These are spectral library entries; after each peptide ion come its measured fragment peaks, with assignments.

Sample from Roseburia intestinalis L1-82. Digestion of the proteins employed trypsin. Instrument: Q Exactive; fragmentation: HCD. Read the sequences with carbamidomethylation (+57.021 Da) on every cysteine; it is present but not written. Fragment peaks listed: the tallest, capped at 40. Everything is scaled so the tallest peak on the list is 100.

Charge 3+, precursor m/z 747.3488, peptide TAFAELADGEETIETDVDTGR
173.0919 | 29 (b2); 175.1187 | 21 (y1); 183.1491 | 19;
186.1237 | 16; 187.0712 | 18 (int(AD)); 187.1440 | 24 (int(TI-CO));
191.1177 | 28 (int(AF-CO)); 195.0764 | 12; 201.0868 | 10 (int(AE));
201.1231 | 11; 211.1440 | 9; 213.0869 | 13;
214.1184 | 13; 215.1388 | 22 (int(TI)); 217.0819 | 9 (int(TD));
219.1127 | 32 (int(AF)); 229.1184 | 10; 232.1401 | 10 (y2);
243.1338 | 14 (int(EL)); 275.1385 | 9; 320.1599 | 24 (b3);
333.1877 | 75 (y3); 348.1553 | 11 (int(FAE)); 391.1961 | 14 (b4);
448.2149 | 43 (y4); 457.2520 | 28; 502.2291 | 11 (b5-H2O);
520.2404 | 14 (b5); 547.2836 | 51 (y5); 572.2773 | 10;
615.3141 | 10 (b6-H2O); 633.3262 | 11 (b6); 662.3105 | 33 (y6);
686.3576 | 11; 763.3569 | 78 (y7); 874.3912 | 23 (y8-H2O);
892.4000 | 100 (y8); 1005.4811 | 23 (y9); 1106.5311 | 15 (y10);
1235.5663 | 10
Confidence in the match: high

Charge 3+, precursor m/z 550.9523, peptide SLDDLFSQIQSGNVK
120.0809 | 57 (F immonium); 129.1023 | 22 (y1-H2O); 130.0863 | 8 (y1-NH3);
136.0757 | 10; 143.1178 | 7; 145.0970 | 11;
147.1127 | 18 (y1); 173.1284 | 100 (a2); 175.1189 | 6;
197.1284 | 6; 201.1232 | 32 (b2); 216.0977 | 17 (int(SQ));
229.1181 | 8 (int(LD)); 230.1131 | 7; 231.0611 | 9 (int(DD));
242.1497 | 7 (int(QI)); 246.1812 | 7 (y2); 259.1033 | 11 (int(SGN));
272.1713 | 8; 307.6657 | 7 (y6-H2O++); 316.1498 | 11 (b3);
344.1447 | 20 (int(LDD)); 363.1651 | 6 (int(FSQ)); 370.1355 | 6;
413.1657 | 11 (b4-H2O); 417.2445 | 14 (y4); 431.1767 | 17 (b4);
440.2615 | 28; 469.2039 | 6; 504.2773 | 45 (y5);
516.2667 | 7 (a5); 526.2507 | 10 (b5-H2O); 544.2607 | 10 (b5);
614.3251 | 13 (y6-H2O); 615.3085 | 26 (y6-NH3); 632.3358 | 42 (y6);
691.3298 | 6 (b6); 745.4192 | 27 (y7); 856.4534 | 7 (y8-NH3);
960.5104 | 13 (y9)
Confidence in the match: high